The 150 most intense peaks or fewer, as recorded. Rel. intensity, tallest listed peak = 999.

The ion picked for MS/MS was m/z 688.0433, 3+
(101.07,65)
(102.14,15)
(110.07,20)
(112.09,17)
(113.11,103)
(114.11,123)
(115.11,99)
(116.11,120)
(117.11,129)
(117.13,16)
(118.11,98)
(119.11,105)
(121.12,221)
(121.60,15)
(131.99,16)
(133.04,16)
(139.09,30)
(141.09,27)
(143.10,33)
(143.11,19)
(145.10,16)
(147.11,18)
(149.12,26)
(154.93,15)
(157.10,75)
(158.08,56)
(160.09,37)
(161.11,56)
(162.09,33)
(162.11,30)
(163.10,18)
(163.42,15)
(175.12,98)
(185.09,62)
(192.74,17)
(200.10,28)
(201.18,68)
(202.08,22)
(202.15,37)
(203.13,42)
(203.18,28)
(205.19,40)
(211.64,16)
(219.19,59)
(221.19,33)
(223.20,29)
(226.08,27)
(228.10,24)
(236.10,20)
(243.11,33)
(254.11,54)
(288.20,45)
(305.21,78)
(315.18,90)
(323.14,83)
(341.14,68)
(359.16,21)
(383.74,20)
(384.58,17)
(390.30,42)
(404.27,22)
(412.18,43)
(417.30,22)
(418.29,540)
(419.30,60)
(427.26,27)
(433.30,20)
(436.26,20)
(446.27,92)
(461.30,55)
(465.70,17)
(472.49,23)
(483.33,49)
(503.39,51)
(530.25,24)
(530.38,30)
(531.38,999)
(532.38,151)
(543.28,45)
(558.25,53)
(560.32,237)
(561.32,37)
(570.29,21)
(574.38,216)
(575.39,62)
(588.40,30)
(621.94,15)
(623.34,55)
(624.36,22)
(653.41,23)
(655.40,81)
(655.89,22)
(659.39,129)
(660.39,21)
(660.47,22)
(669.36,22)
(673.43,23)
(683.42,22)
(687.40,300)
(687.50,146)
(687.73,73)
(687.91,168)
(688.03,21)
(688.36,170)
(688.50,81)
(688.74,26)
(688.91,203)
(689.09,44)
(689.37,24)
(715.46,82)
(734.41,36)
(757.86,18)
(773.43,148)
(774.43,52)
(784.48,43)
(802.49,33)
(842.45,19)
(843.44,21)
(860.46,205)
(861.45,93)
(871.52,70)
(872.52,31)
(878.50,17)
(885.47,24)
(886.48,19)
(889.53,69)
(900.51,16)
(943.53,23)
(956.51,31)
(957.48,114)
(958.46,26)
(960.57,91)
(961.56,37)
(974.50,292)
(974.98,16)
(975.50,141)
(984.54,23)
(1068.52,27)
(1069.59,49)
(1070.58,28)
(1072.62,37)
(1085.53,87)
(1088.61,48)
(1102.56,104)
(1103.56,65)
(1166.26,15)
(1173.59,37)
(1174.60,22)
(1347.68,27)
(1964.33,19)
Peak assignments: 175.12 [y1 +R], 288.20 [y2 +L], 446.27 [y4 +GT], 560.32 [y5 +N], 659.39 [y6 +V], 773.43 [y7 +N], 860.46 [y8 +S], 974.50 [y9 +N], 1102.56 [y10 +Q], 1173.59 [y11 +A], 1347.68 [y13 +SS], 418.29 [b1 +(+304.21)-L], 531.38 [b2 +I], 715.46 [b4 +PS], 802.49 [b5 +S], 889.53 [b6 +S], 960.57 [b7 +A], 1088.61 [b8 +Q], 543.28 [y5-17], 842.45 [y8-18], 843.44 [y8-17], 956.51 [y9-18], 957.48 [y9-17], 1085.53 [y10-17], 757.86 [y15-17^2], 784.48 [b5-18], 871.52 [b6-18], 390.30 [a1], 503.39 [a2], 157.10 [int PS-28], 185.09 [int PS], 200.10 [int AQ], 202.08 [int NS], 243.11 [int QN], 359.16 [int PSSS], 558.25 [int PSSSAQ], 101.07 [imm Q], 112.09 [imm R-17], 113.11 [tag reporter], 114.11 [tag reporter], 115.11 [tag reporter], 116.11 [tag reporter], 117.11 [tag reporter], 118.11 [tag reporter], 119.11 [tag reporter], 121.12 [tag reporter], 419.30 [b1 M+1], 532.38 [b2 M+1], 561.32 [y5 M+1], 660.39 [y6 M+1], 774.43 [y7 M+1], 872.52 [b6-18 M+1], 961.56 [b7 M+1], 975.50 [y9 M+1], 1174.60 [y11 M+1]
Potential peptides: {"(+304.21)-LIPSSSAQNSNVNGTLR": "confident"}
PTMs: an iTRAQ 8-plex tag on the N-terminus
Molecular formula: C79[13C]7H148N27[15N]O30
Error: -2.0 ppm
Cleavages seen: 14 of 16
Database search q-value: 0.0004
From protein: Translation initiation factor beta propellor-like domain-containing protein (PHATRDRAFT_48306, B7G6P3)
Position in protein: 407-423
Measured neutral mass: 2061.108 Da
Order not shown by the fragments: P3-S4, G14-T15

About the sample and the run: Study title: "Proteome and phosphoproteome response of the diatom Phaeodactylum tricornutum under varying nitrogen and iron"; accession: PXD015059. Taxonomy: Phaeodactylum tricornutum. The sample: material: cells. Enzyme used for proteolysis: trypsin. The instrument was LTQ Orbitrap Velos.